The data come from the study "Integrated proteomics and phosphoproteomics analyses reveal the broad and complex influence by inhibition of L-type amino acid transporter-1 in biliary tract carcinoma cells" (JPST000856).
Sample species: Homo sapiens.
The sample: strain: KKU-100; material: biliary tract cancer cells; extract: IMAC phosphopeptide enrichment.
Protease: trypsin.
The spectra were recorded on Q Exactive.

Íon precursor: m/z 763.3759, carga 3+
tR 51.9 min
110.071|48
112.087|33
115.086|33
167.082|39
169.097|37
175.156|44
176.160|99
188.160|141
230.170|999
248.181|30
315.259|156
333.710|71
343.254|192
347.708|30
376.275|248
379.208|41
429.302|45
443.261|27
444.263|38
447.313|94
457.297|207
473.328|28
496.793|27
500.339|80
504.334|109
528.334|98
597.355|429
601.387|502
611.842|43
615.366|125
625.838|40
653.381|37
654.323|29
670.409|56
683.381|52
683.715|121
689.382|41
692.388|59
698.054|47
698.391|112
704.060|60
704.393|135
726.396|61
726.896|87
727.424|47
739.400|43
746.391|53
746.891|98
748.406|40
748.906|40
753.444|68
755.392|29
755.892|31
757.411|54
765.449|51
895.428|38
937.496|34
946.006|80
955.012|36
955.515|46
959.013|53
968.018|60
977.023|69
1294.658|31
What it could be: {"[TMT6plex]-LNAS[Phospho]PAAREEATS[Phospho]PGAK[TMT6plex]": 0.95}
Calculated mass: 2287.1016 Da | Precursor mass error: +1.8 ppm | Intensity explained: 58% | Bonds covered: 7 of 16 | Protein match: Transcription factor 20 (TCF20, Q9UGU0) | Position in protein: 571-587 | Protein's organism: Homo sapiens | Order taken from the database: S4-S13
Peak identities:
112.087: R-NH3 immonium
230.170: cleaved tag
315.259: a1
343.254: b1
376.275: y1
429.302: a2
447.313: y2
457.297: b2
496.793: b8-H3PO4++
500.339: a3
504.334: y3
528.334: b3
597.355: b4-H3PO4
601.387: y4
625.838: b10-H3PO4++
654.323: int(PAAREE)
670.409: y5-H3PO4
748.406: y13-H3PO4++
748.906: y13-H3PO4++ 13C
765.449: b6-H3PO4